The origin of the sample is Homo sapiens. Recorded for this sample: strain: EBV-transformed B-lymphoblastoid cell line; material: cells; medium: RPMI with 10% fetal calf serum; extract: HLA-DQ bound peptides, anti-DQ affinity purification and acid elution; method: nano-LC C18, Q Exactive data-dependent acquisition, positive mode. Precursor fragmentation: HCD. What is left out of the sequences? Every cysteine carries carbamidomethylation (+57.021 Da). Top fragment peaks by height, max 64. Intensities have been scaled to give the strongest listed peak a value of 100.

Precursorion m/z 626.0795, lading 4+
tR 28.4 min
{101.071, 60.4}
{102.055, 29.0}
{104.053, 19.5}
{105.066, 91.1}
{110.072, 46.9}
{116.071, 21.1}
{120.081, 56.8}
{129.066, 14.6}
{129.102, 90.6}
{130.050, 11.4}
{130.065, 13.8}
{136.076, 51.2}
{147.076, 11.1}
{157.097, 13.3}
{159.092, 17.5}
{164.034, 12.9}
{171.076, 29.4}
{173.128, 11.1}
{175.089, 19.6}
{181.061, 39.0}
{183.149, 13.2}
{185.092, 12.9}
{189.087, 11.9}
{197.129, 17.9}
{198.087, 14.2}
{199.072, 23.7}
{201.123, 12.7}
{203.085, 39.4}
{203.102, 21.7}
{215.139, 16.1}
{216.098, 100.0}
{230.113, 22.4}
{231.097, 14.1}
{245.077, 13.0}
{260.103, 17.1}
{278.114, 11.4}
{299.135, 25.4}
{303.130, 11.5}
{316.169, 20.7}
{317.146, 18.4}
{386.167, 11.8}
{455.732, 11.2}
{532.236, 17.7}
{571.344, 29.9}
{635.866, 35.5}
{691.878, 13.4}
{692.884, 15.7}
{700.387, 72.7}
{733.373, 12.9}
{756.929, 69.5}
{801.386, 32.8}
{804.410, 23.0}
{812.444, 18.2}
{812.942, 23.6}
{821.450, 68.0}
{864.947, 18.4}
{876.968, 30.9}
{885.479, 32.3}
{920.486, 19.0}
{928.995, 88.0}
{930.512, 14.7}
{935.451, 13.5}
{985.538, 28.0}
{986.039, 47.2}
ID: SQSTQISQELEELRAEQQRLK
ID confidence: 0.99
Other candidates: none
Mods: none | Precursor mass error: +0.3 ppm | Bonds covered: 10 of 20 | From protein: Low affinity immunoglobulin epsilon Fc receptor (FCER2, P06734) | Protein positions: 83-103 | Taxon: Homo sapiens | Neutral mass: 2500.289 Da | Residues whose order the peaks leave open: S1-Q2, T4-Q5, L13-K21
Identified fragments: Imm-Q (101.07) | Imm-E (102.06) | y1-H2O (129.10) | b2-H2O (198.09) | b2-NH3 (199.07) | b2 (216.10) | internal-QST-H2O (299.14) | b3 (303.13) | internal-QST (317.15) | b4-H2O (386.17) | b5 (532.24) | y9^2+ (571.34) | y10^2+ (635.87) | y11-NH3^2+ (691.88) | y11^2+ (700.39) | y12^2+ (756.93) | y13-H2O^2+ (812.44) | y13-NH3^2+ (812.94) | y13^2+ (821.45) | y14-NH3^2+ (876.97) | y14^2+ (885.48) | y15-NH3^2+ (920.49) | y15^2+ (929.00) | y16^2+ (985.54) | y16^2+ M+1 (986.04)